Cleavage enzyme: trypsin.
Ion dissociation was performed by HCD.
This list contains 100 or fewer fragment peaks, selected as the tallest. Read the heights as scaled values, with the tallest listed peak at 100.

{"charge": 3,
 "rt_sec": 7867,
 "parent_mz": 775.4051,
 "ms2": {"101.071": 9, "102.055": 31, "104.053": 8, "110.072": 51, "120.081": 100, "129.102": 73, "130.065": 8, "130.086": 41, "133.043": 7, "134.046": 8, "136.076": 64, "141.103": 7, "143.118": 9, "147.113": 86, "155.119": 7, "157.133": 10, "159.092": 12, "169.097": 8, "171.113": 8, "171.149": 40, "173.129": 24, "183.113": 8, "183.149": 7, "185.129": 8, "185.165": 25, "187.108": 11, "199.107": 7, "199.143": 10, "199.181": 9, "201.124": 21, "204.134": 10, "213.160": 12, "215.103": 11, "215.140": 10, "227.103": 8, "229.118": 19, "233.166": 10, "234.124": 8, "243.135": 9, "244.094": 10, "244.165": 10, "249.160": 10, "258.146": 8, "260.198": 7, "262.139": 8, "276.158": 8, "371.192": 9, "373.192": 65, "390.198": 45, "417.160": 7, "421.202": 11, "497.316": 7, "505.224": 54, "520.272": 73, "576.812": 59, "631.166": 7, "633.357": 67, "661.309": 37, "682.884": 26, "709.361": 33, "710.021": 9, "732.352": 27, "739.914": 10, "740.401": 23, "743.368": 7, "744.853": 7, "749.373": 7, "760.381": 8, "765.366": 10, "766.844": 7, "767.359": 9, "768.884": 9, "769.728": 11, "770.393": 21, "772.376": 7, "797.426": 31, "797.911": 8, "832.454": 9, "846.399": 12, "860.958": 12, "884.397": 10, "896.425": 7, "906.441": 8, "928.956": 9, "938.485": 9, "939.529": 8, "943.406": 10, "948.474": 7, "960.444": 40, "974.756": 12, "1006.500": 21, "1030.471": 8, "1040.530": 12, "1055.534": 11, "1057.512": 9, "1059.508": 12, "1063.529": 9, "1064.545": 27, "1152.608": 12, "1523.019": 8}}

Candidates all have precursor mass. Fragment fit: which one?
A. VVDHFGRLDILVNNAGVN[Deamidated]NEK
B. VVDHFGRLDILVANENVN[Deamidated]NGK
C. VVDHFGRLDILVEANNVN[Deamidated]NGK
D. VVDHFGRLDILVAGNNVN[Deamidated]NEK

A
Looking at matched b and y ions, we get 19 for A, 11 for B, 11 for C and 14 for D.

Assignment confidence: highly likely
Fragment assignments:
* 102.055 = E immonium
* 110.072 = H immonium
* 120.081 = F immonium
* 129.102 = y1-H2O
* 130.086 = y1-NH3
* 147.113 = y1
* 171.149 = a2
* 185.165 = internal LV-CO
* 187.108 = internal VD-CO
* 199.143 = b2
* 201.124 = internal LD-CO
* 213.160 = internal LV
* 215.103 = internal VD
* 229.118 = internal LD
* 244.094 = internal NE
* 258.146 = y2-H2O
* 276.158 = y2
* 390.198 = y3
* 505.224 = y4
* 520.272 = b9^2
* 576.812 = b10^2
* 633.357 = b11^2
* 661.309 = y6
* 682.884 = b12^2
* 709.361 = y19^3
* 732.352 = y7
* 739.914 = b13^2
* 769.728 = p-NH3^3
* 832.454 = b15^2
* 846.399 = y8
* 860.958 = b16^2
* 943.406 = y9-NH3
* 960.444 = y9
* 1059.508 = y10
* 1063.529 = y19^2
* 1152.608 = b10